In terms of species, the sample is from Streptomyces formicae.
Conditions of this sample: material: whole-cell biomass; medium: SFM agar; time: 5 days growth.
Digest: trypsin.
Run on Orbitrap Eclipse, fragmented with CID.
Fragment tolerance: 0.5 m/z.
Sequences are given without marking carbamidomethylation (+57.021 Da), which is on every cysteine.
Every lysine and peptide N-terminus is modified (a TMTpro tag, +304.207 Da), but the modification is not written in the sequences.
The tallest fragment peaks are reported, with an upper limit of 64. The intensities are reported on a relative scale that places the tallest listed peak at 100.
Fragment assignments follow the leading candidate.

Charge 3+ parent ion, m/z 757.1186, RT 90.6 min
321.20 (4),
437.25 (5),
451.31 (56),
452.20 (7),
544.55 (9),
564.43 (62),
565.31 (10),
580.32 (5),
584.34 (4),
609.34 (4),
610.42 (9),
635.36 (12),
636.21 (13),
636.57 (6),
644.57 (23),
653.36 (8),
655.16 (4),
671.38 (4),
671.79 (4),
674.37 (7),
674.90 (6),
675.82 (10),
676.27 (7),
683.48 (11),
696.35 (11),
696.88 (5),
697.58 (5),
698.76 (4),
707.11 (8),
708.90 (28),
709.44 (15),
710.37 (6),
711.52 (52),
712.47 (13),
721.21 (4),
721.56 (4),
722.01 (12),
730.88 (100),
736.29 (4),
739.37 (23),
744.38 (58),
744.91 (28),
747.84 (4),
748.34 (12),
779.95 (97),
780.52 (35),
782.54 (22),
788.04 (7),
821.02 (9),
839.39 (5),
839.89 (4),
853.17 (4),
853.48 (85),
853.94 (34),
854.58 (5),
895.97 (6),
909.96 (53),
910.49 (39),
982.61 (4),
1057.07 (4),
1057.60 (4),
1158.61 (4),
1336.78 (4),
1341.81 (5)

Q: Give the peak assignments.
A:
  451.31 y1 +K
  564.43 y2 +L
  711.52 y3 +F
  782.54 y4 +A
  982.61 y6 +EA
  544.55 b7(2+)
  1158.61 b8 +A
  644.57 b9(2+) +E
  708.90 b10(2+) +E
  744.38 b11(2+) +A
  779.95 b12(2+) +A
  853.94 b13(2+) +F
  909.96 b14(2+) +L
  674.90 y10-18(2+)
  635.36 b9-18(2+)
  452.20 y1 13C
  565.31 y2 13C
  712.47 y3 13C

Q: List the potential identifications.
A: RIETVALAEEAAFLK - high, 99%